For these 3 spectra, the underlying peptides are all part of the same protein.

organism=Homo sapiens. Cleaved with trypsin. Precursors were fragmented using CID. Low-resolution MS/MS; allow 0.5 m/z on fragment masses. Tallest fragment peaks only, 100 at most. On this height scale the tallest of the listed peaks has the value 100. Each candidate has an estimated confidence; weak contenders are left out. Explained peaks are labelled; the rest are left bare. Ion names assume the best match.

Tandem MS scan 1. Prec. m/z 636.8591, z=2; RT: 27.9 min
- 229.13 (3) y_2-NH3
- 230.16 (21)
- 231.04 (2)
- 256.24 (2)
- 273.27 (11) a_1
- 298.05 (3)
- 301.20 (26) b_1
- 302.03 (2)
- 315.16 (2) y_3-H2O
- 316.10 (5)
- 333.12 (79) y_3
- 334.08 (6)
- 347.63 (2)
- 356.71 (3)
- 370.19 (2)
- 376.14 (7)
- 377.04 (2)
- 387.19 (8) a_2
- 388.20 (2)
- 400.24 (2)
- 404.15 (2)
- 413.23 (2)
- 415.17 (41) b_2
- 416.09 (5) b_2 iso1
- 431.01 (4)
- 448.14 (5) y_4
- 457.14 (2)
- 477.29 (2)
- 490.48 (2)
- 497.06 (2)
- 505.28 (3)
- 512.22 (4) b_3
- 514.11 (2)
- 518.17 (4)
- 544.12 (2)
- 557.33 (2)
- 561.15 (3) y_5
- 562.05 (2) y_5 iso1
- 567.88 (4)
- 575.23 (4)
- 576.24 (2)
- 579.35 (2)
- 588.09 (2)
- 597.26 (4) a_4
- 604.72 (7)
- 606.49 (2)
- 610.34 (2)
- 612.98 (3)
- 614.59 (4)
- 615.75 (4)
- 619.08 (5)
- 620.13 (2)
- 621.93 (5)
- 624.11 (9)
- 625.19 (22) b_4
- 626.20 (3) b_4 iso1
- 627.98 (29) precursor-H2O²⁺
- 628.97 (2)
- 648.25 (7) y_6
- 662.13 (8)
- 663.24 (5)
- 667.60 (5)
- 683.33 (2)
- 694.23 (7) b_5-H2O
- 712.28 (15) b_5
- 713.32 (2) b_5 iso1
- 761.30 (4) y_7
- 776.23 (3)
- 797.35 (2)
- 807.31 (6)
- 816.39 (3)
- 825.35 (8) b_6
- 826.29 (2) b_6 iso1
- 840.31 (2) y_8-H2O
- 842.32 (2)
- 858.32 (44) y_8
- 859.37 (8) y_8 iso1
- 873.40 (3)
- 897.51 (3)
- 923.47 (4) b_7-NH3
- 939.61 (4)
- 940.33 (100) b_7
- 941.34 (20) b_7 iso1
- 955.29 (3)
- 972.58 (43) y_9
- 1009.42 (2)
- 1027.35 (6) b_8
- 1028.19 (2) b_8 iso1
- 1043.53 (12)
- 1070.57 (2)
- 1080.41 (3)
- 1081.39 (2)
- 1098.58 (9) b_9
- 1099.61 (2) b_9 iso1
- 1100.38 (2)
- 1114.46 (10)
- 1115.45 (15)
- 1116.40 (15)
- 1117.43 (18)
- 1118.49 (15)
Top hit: [+229.1629]-ANPLSLDSAR - 99%

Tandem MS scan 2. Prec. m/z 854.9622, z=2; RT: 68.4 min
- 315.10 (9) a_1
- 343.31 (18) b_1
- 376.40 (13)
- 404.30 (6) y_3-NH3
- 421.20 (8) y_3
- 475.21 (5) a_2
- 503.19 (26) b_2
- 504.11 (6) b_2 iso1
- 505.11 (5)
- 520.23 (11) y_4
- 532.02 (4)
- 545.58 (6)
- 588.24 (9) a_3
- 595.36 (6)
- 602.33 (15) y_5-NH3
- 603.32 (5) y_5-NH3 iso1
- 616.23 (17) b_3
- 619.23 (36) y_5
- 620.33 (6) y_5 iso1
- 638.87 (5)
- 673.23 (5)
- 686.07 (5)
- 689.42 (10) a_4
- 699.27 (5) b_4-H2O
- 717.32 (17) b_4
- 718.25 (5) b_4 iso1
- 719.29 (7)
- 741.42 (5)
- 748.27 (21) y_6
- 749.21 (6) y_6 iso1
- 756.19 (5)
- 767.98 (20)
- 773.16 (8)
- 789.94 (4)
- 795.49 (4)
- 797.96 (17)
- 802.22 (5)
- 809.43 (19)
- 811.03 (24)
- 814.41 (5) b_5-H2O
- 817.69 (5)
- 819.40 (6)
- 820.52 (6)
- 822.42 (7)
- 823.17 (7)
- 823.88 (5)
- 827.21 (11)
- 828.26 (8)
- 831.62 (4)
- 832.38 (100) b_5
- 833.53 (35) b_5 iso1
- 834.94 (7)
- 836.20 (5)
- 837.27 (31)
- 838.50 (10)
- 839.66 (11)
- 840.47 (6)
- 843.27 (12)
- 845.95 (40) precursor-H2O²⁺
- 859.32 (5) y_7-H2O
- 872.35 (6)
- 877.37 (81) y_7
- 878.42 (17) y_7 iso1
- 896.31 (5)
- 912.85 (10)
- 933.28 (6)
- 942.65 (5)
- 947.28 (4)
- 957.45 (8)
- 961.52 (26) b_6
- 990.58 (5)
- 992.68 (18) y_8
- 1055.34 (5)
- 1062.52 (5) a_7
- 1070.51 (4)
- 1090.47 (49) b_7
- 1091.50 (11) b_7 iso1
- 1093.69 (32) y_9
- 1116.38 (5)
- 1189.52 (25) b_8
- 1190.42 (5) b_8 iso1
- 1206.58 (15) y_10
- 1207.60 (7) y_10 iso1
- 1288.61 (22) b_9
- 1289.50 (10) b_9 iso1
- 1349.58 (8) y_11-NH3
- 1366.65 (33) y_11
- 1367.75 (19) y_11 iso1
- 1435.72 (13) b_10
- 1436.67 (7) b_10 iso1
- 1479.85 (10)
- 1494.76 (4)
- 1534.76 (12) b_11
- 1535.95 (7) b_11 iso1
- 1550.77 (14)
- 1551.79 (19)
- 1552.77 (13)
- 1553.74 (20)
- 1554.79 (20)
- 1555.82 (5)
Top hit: [+229.1629]-LC[+57.0215]LTDEEVVFVR - 99%

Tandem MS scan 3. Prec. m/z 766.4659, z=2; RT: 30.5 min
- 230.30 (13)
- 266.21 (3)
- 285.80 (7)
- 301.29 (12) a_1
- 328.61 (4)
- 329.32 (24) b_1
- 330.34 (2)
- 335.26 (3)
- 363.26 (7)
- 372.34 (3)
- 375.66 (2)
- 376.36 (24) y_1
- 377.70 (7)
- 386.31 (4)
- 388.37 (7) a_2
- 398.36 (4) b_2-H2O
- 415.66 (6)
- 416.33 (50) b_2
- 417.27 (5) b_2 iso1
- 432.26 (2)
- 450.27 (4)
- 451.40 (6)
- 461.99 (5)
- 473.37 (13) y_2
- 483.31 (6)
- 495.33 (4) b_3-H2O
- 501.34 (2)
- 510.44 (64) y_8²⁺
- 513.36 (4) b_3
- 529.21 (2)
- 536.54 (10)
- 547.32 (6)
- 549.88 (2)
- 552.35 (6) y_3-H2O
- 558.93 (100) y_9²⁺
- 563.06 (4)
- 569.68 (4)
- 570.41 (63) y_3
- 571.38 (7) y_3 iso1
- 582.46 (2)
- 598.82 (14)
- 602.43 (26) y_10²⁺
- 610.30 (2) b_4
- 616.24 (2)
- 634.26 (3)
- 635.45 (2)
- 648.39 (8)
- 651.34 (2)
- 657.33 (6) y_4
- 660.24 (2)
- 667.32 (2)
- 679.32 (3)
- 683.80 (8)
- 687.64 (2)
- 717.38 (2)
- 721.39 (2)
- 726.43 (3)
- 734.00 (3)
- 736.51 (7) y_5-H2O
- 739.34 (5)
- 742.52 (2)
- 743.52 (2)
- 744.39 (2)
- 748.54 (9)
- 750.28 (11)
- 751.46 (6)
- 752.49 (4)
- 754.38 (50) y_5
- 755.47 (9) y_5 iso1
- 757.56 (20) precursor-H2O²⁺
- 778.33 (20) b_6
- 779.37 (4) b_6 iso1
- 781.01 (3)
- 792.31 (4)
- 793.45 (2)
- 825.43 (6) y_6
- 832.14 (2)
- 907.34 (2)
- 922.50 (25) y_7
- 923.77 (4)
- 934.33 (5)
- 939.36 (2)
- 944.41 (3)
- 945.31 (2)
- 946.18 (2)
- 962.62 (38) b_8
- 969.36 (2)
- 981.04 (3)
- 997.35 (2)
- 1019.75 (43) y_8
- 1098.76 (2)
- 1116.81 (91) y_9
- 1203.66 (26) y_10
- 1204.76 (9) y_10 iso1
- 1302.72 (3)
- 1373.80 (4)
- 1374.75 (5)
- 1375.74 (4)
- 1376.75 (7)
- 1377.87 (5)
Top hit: [+229.1629]-VSPPPAPSPPK[+229.1629] - 99%

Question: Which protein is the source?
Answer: Insulin receptor substrate 4 (IRS4, O14654).

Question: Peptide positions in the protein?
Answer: LCLTDEEVVFVR (256-267), VSPPPAPSPPK (750-760), ANPLSLDSAR (985-994).

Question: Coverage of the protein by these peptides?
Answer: The protein has 1257 residues and they cover 33 of them (3%).